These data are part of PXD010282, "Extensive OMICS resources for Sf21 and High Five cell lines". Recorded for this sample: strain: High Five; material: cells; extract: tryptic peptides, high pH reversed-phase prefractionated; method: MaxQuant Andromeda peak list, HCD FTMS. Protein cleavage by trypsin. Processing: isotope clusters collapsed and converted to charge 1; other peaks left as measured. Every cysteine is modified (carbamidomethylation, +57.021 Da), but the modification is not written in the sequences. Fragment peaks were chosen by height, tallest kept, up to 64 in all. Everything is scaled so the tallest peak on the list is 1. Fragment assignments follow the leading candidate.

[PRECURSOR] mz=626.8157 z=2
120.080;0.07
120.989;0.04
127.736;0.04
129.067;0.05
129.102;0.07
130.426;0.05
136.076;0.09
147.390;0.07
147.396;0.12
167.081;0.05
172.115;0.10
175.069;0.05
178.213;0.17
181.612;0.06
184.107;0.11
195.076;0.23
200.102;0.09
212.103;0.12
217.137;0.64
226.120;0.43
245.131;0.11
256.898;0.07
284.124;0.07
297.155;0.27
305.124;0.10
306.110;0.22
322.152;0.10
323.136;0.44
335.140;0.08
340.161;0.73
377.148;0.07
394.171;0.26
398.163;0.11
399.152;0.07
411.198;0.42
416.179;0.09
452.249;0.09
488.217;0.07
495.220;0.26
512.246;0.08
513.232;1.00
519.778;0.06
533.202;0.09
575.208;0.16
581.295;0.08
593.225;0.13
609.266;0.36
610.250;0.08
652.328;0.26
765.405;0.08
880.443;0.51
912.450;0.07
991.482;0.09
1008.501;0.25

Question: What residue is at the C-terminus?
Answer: Lysine, K.

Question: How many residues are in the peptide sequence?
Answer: Residues: 11.

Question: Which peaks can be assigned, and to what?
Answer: y4 (452.249); y5 (581.295); y6 (652.328); y7 (765.405); y8 (880.443); y9 (1008.501); b2 (245.131); b4 (488.217); y1-H2O (129.102); y9-NH3 (991.482); a2 (217.137); imm F (120.080)

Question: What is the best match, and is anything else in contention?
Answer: MLQDIAESFAK
Confidence: 99%

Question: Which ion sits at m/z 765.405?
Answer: m/z 765.405: y7, the last 7 residues (IAESFAK), charge 1+.